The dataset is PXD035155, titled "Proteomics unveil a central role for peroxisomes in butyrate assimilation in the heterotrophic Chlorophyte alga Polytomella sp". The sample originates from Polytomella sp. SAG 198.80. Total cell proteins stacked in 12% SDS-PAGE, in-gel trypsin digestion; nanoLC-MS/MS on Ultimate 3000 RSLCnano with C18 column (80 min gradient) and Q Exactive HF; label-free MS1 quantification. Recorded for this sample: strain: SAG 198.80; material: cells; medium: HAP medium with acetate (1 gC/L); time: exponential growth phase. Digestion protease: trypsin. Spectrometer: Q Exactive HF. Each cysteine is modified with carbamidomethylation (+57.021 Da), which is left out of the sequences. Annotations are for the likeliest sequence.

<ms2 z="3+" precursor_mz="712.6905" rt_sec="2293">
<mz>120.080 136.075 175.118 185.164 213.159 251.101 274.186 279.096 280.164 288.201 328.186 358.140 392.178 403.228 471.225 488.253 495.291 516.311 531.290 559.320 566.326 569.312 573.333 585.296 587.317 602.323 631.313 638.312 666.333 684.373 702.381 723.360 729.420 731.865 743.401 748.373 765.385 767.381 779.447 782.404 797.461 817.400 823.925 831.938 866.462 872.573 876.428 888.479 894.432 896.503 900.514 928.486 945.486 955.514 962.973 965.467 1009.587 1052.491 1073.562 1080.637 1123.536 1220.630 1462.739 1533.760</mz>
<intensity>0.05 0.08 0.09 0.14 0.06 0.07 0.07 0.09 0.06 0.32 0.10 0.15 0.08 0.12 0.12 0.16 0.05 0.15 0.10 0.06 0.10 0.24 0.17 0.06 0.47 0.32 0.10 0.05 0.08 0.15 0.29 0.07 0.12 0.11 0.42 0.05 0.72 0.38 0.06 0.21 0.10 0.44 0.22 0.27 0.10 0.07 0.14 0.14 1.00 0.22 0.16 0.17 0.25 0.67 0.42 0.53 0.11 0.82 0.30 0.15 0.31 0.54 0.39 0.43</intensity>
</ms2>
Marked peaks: y1 +R at 175.118; y2 +V at 274.186; y3 +E at 403.228; y4 +Q at 531.290; y5 +A at 602.323; y6 +Y at 765.385; y7 +E at 894.432; y8 +A at 965.467; y9 +S at 1052.491; y10 +A at 1123.536; b4 at 488.253; b5 +V at 587.317; b6 +P at 684.373; b7 +I at 797.461; y5-NH3 at 585.296; y7-H2O at 876.428; b3-NH3 at 358.140; b4-NH3 at 471.225; b5-H2O at 569.312; b7-H2O at 779.447; internal IV-CO at 185.164; internal IV at 213.159; imm. Y at 136.075
Candidates, best first:
1. QVM(+15.99)IVPISEASAEYAQEVR, near certain
Molecular formula: C92H150N24O32S | Mass error: -3.4 ppm | Explained intensity: 42% | Backbone bonds with an ion: 14 of 18 | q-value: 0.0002 | From protein: threonine--tRNA ligase (PPAR00522_LOCUS19218, A0A7S0VMW3) | Residues: 609-627 | Neutral mass: 2135.050 Da | Residues the ladder does not order: Q1-I4, S8-E9